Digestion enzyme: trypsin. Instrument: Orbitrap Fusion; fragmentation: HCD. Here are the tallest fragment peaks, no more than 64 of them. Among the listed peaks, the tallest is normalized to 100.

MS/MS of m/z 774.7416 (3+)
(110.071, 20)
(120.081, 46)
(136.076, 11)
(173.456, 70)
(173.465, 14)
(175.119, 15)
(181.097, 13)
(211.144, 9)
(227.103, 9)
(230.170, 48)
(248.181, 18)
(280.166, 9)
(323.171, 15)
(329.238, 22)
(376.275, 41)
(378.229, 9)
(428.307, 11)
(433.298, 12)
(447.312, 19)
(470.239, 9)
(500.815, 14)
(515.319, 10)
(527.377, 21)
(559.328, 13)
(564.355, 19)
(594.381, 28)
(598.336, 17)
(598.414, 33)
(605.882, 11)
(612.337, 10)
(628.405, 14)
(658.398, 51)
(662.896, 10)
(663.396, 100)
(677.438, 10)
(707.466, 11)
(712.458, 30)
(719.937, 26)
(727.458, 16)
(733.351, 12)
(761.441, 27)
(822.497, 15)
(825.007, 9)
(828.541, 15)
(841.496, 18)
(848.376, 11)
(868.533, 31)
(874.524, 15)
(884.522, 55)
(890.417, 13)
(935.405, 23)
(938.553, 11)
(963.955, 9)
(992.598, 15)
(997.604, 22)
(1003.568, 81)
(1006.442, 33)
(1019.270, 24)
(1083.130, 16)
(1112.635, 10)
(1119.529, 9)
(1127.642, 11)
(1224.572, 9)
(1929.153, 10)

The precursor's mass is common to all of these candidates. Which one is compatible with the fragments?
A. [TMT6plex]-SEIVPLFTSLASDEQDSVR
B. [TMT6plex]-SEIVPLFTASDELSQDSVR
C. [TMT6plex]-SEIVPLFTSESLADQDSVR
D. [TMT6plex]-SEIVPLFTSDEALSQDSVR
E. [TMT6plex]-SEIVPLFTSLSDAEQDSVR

Which one? A, [TMT6plex]-SEIVPLFTSLASDEQDSVR.

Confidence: near certain
Interpreted peaks: [(658.40, "b4"), (230.17, "cleaved tag"), (120.08, "F immonium"), (1006.44, "y9"), (868.53, "b6"), (935.41, "y8"), (997.60, "b7-H2O"), (175.12, "y1"), (559.33, "b3"), (733.35, "y6"), (848.38, "y7"), (1119.53, "y10")]